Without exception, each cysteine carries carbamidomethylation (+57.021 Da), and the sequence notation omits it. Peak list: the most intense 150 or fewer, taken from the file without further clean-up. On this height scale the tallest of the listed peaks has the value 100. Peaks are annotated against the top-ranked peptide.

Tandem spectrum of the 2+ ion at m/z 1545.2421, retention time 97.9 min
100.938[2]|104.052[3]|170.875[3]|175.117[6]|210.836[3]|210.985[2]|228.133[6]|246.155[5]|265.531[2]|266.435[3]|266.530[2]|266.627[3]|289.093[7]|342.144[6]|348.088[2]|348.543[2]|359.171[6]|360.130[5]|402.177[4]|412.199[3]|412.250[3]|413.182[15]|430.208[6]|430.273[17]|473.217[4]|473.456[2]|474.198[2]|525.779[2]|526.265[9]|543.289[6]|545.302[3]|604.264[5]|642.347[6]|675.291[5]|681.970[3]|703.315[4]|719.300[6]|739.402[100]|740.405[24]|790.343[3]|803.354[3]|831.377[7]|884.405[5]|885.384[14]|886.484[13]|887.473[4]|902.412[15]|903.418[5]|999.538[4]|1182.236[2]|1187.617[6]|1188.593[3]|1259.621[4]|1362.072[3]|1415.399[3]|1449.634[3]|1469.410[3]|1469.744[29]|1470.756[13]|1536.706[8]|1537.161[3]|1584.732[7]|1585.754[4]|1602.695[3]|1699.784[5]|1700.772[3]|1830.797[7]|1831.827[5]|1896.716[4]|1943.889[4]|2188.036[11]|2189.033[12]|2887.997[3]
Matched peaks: y7 = 739.402, y14 = 1469.744, y7 M+1 = 740.405, y4 = 430.273, b4-NH3 = 413.182, b8 = 902.412, b8-NH3 = 885.384, y14 M+1 = 1470.756, y8 = 886.484, y20 M+1 = 2189.033, y20 = 2188.036, b5-NH3 = 526.265, precursor-NH3++ = 1536.706, b7 = 831.377, int CQ = 289.093, y1 = 175.117, b5 = 543.289, b3-NH3 = 342.144, b4 = 430.208, b2 = 228.133, int PFLMDD = 719.300, b3 = 359.171, y6 = 642.347, y11 = 1187.617, int CQA = 360.130, b16 = 1831.827, y2 = 246.155, y16 = 1699.784, b8 M+1 = 903.418, b8-H2O = 884.405, b6 = 703.315, y9 = 999.538, int ALCQ = 473.217, y18 = 1943.889, int LCQ = 402.177, b11 = 1259.621, b14-H2O = 1602.695, y5 = 545.302, b4-H2O = 412.199, imm M = 104.052
Best candidate: QVMALCQAPFLMDDPNAGMLFPPDAIAR [99%]
PTMs: only the fixed ones; Theoretical neutral mass: 3088.4643 Da; Mass error: +1.7 ppm; Matched intensity: 80%; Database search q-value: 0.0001; Protein match: Aminotransferase class I/classII large domain-containing protein (AXG93_4689s1670, A0A176WKI5); Protein positions: 62-89; Order taken from the database: Q1-V2, P9-F10, P15-N16, G18-M19, A25-I26

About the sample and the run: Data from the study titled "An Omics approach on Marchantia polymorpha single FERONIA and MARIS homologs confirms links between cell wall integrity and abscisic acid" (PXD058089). organism=Marchantia polymorpha. The sample: run type: fraction series; material: thallus with rhizoids; pooled conditions: Tak-1, Tak-2, Mpfer-1, Mpmri-1; extract: strong cation exchange fractionation; fraction: SCX fraction 7. The peptides come from proteins digested with trypsin. Data were collected with HCD fragmentation on Q Exactive Plus.